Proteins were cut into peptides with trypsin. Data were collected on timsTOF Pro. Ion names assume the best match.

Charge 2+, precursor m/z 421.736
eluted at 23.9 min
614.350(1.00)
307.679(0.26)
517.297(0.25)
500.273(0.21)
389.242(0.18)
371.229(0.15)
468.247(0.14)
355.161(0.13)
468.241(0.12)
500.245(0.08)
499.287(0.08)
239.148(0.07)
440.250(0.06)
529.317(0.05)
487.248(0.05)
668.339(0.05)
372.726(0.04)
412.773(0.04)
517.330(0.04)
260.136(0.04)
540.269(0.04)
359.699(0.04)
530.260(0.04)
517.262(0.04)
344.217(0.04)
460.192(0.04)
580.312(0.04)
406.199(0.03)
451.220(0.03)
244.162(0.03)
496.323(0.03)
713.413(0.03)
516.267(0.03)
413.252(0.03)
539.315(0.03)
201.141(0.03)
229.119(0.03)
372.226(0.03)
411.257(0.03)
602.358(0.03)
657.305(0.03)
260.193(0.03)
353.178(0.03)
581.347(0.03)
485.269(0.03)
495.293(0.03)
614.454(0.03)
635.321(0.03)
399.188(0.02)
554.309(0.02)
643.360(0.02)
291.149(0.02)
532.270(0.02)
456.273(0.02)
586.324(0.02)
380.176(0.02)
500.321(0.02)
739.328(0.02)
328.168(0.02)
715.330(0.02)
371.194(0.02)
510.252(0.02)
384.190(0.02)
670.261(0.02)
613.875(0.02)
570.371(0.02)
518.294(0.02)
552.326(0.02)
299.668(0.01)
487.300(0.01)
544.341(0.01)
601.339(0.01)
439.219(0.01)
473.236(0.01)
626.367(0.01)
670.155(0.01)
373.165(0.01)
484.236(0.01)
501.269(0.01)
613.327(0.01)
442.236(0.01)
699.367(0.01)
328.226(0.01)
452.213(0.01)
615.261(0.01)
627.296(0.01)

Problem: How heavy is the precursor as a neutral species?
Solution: It comes to 841.457 Da, via (m/z − 1.00728) × 2.

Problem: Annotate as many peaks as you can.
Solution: 614.350: y5; 307.679: y5++; 517.297: y4; 500.273: y4-NH3; 389.242: y3; 371.229: y3-H2O; 468.247: internal PQEL; 355.161: internal PQE; 499.287: y4-H2O; 713.413: y6; 229.119: b2; 260.193: y2; 371.194: internal QEL

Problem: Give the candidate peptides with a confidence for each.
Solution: EVPQELK
Confidence: good
Could also be: nothing close

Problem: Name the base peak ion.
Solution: The peak at m/z 614.350 is assigned to y5, which represents the last 5 residues (PQELK), charge 1+.

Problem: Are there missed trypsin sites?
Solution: Count: 0.